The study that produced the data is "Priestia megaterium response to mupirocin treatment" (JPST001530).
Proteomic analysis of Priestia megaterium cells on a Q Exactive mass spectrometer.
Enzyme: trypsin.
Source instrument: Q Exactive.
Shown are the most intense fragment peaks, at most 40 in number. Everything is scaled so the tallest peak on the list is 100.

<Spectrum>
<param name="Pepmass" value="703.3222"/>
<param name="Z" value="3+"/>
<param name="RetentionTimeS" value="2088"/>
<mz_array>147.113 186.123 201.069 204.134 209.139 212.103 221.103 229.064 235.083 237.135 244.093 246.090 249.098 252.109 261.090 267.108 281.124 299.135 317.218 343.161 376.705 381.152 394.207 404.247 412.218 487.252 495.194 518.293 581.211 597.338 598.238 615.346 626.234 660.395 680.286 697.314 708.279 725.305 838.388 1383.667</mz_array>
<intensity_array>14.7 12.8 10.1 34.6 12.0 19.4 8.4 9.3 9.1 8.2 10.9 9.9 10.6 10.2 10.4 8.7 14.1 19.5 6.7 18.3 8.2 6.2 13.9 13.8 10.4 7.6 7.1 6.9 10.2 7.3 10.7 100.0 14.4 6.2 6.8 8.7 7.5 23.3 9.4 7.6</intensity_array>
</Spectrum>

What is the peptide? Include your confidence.
MNENHVLEMEEHPNSLGK
Match probability: 99%

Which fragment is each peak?
y1 147.11, y2-H2O 186.12, y2 204.13, int. HV-CO 209.14, int. PN 212.10, b2-NH3 229.06, int. HV 237.14, int. NE 244.09, b2 246.09, int. EH-H2O 249.10, int. NH 252.11, int. EM 261.09, int. EH 267.11, int. PNS-H2O 281.12, int. PNS 299.14, y3 317.22, y7²⁺ 376.71, int. ENH 381.15, y4 404.25, int. PNSL 412.22, int. NENH 495.19, y5 518.29, y6-H2O 597.34, a5 598.24, y6 615.35, b5 626.23, precursor-H2O³⁺ 697.31, b6-NH3 708.28, b6 725.31, b7 838.39, y12 1383.67

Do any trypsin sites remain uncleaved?
No missed cleavages.

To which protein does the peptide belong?
Asp23 family protein (BG04_1377, A0A0B6AAN8), residues 1 to 18.

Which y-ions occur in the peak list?
y1, y2, y3, y4, y5, y6, y7 and y12.